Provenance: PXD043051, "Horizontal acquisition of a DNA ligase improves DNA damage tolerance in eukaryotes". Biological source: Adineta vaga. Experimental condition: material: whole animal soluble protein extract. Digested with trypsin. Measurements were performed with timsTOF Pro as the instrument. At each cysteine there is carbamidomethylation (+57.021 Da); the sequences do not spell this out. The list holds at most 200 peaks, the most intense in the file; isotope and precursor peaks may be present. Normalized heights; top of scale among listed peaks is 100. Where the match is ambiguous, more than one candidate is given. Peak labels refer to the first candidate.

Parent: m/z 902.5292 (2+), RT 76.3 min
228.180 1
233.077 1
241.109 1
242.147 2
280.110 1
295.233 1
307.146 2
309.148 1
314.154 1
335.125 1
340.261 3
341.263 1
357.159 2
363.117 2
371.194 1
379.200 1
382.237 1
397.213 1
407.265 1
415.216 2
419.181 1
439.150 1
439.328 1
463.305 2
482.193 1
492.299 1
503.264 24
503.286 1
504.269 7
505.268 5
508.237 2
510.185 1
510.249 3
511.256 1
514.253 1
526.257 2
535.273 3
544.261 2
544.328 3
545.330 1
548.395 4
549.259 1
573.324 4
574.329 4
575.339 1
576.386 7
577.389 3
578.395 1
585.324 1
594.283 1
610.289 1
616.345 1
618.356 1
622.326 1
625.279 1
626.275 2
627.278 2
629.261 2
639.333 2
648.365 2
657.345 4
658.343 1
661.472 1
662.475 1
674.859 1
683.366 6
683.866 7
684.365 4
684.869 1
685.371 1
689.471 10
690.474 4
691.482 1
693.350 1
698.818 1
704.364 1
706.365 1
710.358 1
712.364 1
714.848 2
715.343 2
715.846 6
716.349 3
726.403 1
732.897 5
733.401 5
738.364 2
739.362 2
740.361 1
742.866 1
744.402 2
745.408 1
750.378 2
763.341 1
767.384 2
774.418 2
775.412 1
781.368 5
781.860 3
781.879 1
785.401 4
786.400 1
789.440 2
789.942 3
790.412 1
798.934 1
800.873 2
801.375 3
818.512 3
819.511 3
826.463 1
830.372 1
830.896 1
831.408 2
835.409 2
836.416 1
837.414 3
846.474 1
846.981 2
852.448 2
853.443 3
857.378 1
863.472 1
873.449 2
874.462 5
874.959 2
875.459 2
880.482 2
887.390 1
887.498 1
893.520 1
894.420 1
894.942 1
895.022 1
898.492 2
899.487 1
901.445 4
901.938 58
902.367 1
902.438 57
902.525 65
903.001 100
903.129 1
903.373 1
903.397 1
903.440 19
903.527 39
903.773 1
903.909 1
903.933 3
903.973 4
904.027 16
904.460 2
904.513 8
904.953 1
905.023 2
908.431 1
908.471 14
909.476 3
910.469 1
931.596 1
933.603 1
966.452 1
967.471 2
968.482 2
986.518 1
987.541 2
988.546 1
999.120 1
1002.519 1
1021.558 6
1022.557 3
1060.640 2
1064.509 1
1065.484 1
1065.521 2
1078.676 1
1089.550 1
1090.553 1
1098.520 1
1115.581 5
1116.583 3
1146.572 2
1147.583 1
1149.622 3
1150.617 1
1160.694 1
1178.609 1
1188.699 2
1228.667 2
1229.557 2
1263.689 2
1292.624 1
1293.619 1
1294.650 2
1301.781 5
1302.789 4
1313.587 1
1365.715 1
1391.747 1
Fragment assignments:
307.146 y2
503.264 y4
616.345 y5
744.402 y6
873.449 y7
1115.581 y9
1228.667 y10
1365.715 y11
683.366 y11++
732.897 y12++
789.440 y13++
340.261 b3
439.328 b4
576.386 b5
689.471 b6
818.512 b7
931.596 b8
1060.640 b9
1188.699 b10
1301.781 b11
548.395 a5
661.472 a6
893.520 parent-H2O++
902.525 parent++
357.159 internal PVC
371.194 internal LEQ
463.305 internal LLVH
341.263 b3 M+1
504.269 y4 M+1
577.389 b5 M+1
578.395 b5 M+2
683.866 y11++ M+1
684.365 y11++ M+2
684.869 y11++ M+3
690.474 b6 M+1
691.482 b6 M+2
733.401 y12++ M+1
745.408 y6 M+1
789.942 y13++ M+1
819.511 b7 M+1
1116.583 y9 M+1
1302.789 b11 M+1
Leading candidate: LLLVHIELEQIPVCK
Chance of being right: 0.99
Mods: only the fixed ones
Calculated monoisotopic mass: 1803.0328 Da
Share of listed intensity explained: 27%
Cleavages seen: 11 of 14
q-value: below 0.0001
Observed mass: 1803.044 Da
Further peaks fit a co-eluting peptide: AAVMHDILDMMPESIK (2+), giving b5 510.249, y5 573.324, b6 625.279, y6 704.364, b7 738.364, y7 835.409